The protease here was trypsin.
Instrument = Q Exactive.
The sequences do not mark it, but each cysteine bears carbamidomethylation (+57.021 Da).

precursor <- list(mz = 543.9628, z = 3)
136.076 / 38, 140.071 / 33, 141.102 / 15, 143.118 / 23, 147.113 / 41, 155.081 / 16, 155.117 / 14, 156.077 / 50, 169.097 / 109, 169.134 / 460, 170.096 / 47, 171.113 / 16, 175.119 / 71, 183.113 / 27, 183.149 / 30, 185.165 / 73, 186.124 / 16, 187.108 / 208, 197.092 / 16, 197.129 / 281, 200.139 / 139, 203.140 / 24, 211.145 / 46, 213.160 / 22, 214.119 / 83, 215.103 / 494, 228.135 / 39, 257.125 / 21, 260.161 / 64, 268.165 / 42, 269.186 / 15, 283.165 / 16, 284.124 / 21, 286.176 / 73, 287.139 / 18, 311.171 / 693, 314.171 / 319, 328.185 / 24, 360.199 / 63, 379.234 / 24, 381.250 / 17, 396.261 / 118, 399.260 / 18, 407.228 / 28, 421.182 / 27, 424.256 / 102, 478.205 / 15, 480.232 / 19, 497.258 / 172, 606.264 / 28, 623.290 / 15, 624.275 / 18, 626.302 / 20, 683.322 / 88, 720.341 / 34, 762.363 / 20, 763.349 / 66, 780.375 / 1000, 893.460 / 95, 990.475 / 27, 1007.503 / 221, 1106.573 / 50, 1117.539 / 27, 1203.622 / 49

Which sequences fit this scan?
- VDVLPVNLPGEHGQR (prob. 0.99)

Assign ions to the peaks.
155.081 [int(PG)] | 169.134 [int(PV-CO)] | 175.119 [y1] | 183.149 [int(LP-CO)] | 185.165 [int(VL-CO)] | 186.124 [int(VN-CO)] | 187.108 [a2] | 197.092 [b2-H2O] | 197.129 [int(PV)] | 200.139 [int(NL-CO)] | 211.145 [int(LP)] | 213.160 [int(VL)] | 214.119 [int(VN)] | 215.103 [b2] | 228.135 [int(NL)] | 268.165 [int(LPG)] | 284.124 [int(PGE)] | 286.176 [a3] | 311.171 [int(PVN)] | 314.171 [b3] | 328.185 [int(DVL)] | 360.199 [y3] | 421.182 [int(PGEH)] | 424.256 [int(LPVN)] | 478.205 [int(PGEHG)] | 480.232 [y4-NH3] | 497.258 [y4] | 606.264 [int(PGEHGQ)] | 626.302 [y5] | 683.322 [y6] | 762.363 [y7-H2O] | 763.349 [y7-NH3] | 780.375 [y7] | 893.460 [y8] | 990.475 [y9-NH3] | 1007.503 [y9] | 1106.573 [y10] | 1203.622 [y11]

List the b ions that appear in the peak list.
b2 and b3.

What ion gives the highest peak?
Ion y7 is the peak at m/z 780.375: the last 7 residues (PGEHGQR), charge 1+.

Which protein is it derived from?
Fibronectin (FN1, Q28377), residues 939 to 953.

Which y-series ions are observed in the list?
y1, y3, y4, y5, y6, y7, y8, y9, y10 and y11.